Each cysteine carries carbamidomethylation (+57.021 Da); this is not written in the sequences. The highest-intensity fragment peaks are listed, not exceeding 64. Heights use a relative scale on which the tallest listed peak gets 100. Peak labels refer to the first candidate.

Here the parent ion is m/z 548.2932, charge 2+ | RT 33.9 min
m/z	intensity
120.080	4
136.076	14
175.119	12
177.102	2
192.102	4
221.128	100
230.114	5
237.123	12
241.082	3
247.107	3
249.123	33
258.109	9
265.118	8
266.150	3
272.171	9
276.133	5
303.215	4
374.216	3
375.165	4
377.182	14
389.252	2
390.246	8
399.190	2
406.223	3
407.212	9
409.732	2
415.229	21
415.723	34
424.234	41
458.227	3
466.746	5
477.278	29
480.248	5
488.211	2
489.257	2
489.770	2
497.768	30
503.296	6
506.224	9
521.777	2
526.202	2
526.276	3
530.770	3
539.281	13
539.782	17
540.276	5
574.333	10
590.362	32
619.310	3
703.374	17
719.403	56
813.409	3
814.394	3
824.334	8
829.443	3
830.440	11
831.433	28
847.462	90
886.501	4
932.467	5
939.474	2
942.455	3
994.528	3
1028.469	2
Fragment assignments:
- 175.119: y1 +R
- 303.215: y2 +K
- 390.246: y3 +S
- 477.278: y4 +S
- 590.362: y5 +L
- 719.403: y6 +E
- 847.462: y7 +Q
- 424.234: y7++
- 994.528: y8 +F
- 497.768: y8++
- 249.123: b2 +TF
- 377.182: b3 +Q
- 506.224: b4 +E
- 619.310: b5 +L
- 830.440: y7-NH3
- 415.229: y7-H2O++
- 415.723: y7-NH3++
- 489.257: y8-NH3++
- 488.211: b4-H2O
- 221.128: a2
- 539.782: precursor-NH3++
- 230.114: internal QE-CO
- 258.109: internal QE
- 276.133: internal FQ
- 458.227: internal QELS
- 120.080: immonium F
Assignment: TFQELSSKR (99%)
Formula: C47H78N14O16 | Share of listed intensity explained: 73% | Bonds covered: 8 of 8 | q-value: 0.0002 | Source protein: Pre-mRNA-processing factor 19 (prp19, O14011) | Location: 169-177 | Organism: Schizosaccharomyces pombe | Residues whose order the peaks leave open: none
Probably co-isolated: YTQEANTLR (2+), giving b2 265.118, y3 389.252, y4 503.296, y5 574.333, y6 703.374, y7 831.433

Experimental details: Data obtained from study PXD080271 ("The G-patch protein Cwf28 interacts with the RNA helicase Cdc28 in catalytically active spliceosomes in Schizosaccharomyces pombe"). The analysed material came from Schizosaccharomyces pombe. The sample: strain: h- cwf28-TAP::KanMX4; genotype: Cwf28 C-terminally TAP-tagged; material: tandem affinity purification eluate from cells; treatment: bait: Cwf28-TAP; medium: YE + 5S, 32 °C; extract: tandem affinity purification, tryptic digest. Proteolysis was carried out with trypsin. The spectra come from LTQ Orbitrap Elite, and fragmentation was by HCD.